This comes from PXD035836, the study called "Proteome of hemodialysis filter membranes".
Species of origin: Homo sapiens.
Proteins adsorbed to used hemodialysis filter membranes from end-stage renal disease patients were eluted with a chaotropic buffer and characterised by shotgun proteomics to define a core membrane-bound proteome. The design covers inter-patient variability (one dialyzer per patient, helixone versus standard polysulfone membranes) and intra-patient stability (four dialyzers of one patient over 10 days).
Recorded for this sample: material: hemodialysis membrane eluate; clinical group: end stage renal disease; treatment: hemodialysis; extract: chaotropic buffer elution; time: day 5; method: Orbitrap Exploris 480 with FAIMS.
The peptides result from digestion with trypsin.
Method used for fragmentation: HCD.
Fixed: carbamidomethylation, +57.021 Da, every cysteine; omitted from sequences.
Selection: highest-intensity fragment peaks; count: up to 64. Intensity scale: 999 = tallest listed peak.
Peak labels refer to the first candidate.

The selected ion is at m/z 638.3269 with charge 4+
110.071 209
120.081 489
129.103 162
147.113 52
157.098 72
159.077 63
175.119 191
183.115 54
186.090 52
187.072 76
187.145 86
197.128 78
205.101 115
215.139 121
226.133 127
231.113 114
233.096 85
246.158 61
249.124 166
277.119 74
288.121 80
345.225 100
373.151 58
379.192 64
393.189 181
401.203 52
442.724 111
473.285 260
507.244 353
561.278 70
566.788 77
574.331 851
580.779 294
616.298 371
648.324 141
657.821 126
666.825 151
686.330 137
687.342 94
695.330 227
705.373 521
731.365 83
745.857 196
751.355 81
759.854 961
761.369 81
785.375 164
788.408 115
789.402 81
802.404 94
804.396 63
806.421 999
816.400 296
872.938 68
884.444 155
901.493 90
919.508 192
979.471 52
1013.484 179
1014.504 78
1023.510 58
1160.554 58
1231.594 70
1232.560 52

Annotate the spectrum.
immonium H at 110.071, immonium F at 120.081, int(TG) at 159.077, y(1) at 175.119, int(GE) at 187.072, int(LT-CO) at 187.145, int(LT-H2O) at 197.128, int(TM-CO) at 205.101, int(LT) at 215.139, int(TM) at 233.096, y(2) at 246.158, int(EF-CO) at 249.124, int(EF) at 277.119, int(TGE) at 288.121, y(3) at 345.225, b(6) 2+ at 393.189, int(TGEL) at 401.203, b(7) 2+ at 442.724, y(4) at 473.285, b(8) 2+ at 507.244, b(4) at 561.278, y(5) at 574.331, b(9) 2+ at 580.779, b(10) 2+ at 616.298, b(11)-H2O 2+ at 657.821, b(11) 2+ at 666.825, b(12)-H2O 2+ at 686.330, b(12) 2+ at 695.330, y(6) at 705.373, b(13) 2+ at 759.854, b(6) at 785.375, y(7)-H2O at 788.408, y(7)-NH3 at 789.402, y(7) at 806.421, b(14) 2+ at 816.400, b(15) 2+ at 872.938, b(7) at 884.444, y(8)-H2O at 901.493, y(8) at 919.508, b(8) at 1013.484, b(9) at 1160.554, b(10) at 1231.594

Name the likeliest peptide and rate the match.
FRQESHVEFATGELLTMTQVAR
Estimated probability: 99%
Could also be: none